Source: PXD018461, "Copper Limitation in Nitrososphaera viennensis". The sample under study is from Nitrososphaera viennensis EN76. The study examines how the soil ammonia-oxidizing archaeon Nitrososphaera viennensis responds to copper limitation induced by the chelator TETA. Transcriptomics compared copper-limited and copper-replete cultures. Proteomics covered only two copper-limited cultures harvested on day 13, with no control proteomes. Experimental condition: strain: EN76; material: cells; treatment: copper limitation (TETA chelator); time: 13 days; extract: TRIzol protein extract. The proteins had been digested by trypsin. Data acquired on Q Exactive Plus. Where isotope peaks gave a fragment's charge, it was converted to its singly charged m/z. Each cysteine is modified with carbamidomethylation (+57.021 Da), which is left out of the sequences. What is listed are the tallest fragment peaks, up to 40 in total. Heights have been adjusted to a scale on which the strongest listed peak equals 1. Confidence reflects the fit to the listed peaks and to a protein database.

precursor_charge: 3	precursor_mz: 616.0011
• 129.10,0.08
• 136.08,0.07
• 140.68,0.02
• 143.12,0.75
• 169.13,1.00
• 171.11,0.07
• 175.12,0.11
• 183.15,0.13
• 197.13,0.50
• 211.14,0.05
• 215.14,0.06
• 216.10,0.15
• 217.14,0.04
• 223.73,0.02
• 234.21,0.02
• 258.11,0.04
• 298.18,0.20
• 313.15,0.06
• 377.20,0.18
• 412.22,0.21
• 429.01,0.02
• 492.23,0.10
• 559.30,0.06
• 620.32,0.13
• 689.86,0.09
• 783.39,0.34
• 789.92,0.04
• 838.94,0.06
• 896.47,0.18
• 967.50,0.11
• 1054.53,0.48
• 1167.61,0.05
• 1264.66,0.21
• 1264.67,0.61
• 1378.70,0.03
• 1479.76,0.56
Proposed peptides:
1. GLPVTNPLSAIYKDAMR (high)
Theoretical neutral mass: 1844.9819 Da | Share of listed intensity explained: 92% | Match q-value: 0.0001 | Species: Nitrososphaera viennensis | Residues the ladder does not order: G1-L2, A15-M16
Annotated peaks:
| m/z | ion |
|---|---|
| 136.08 | immonium Y |
| 143.12 | a2 |
| 169.13 | int PV-CO |
| 171.11 | b2 |
| 175.12 | y1 |
| 183.15 | int LP-CO |
| 197.13 | int PV |
| 211.14 | int LP |
| 216.10 | int TN |
| 298.18 | int PVT |
| 313.15 | int TNP |
| 377.20 | y3 |
| 412.22 | int PVTN |
| 492.23 | y4 |
| 559.30 | y15^3 |
| 620.32 | y5 |
| 689.86 | y12^2 |
| 783.39 | y6 |
| 789.92 | y14^2 |
| 896.47 | y7 |
| 967.50 | y8 |
| 1054.53 | y9 |
| 1167.61 | y10 |
| 1264.67 | y11 |
| 1378.70 | y12 |
| 1479.76 | y13 |